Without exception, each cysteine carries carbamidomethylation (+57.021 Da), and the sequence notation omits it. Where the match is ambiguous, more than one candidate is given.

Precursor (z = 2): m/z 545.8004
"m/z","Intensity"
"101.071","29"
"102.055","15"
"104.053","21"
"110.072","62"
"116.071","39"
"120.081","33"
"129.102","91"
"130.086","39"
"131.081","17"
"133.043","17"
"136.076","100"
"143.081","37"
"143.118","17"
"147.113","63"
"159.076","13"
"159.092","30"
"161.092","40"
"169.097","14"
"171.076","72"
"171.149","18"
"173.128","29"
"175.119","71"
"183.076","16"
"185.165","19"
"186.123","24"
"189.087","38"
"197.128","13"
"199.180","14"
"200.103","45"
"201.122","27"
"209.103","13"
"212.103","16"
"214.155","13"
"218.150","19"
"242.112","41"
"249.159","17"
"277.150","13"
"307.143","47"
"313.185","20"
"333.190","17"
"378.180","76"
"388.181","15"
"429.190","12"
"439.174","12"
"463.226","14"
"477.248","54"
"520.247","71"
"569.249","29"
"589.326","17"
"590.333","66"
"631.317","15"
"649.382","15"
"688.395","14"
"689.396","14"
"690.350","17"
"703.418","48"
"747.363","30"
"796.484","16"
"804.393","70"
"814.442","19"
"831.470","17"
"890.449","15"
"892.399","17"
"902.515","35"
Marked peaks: 147.113 [y1]; 307.143 [y2]; 378.180 [y3]; 477.248 [y4]; 590.333 [y5]; 703.418 [y6]; 831.470 [y7]; 902.515 [y8]; 189.087 [b2]; 388.181 [b4]; 129.102 [y1-H2O]; 130.086 [y1-NH3]; 814.442 [y7-NH3]; 171.076 [b2-H2O]; 242.112 [b3-H2O]; 161.092 [a2]; 313.185 [int. AQL]; 101.071 [immonium Q]; 133.043 [immonium C(cam)]
Interpretation: STAQLLVACK
P(correct): 0.99
Mods: only the fixed ones | Chemical formula: C46H83N13O15S | Theoretical neutral mass: 1089.5852 Da | Cleavages seen: 8 of 9 | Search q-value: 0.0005 | Measured neutral mass: 1089.586 Da | Cleavage: one end was not made by the enzyme

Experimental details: The sample analysed here came from Homo sapiens. Conditions of this sample: material: tumor tissue; clinical group: papillary craniopharyngioma. Peptides were generated by digestion with trypsin. Mass spectrometer: Q Exactive Plus. Fragmentation method: HCD.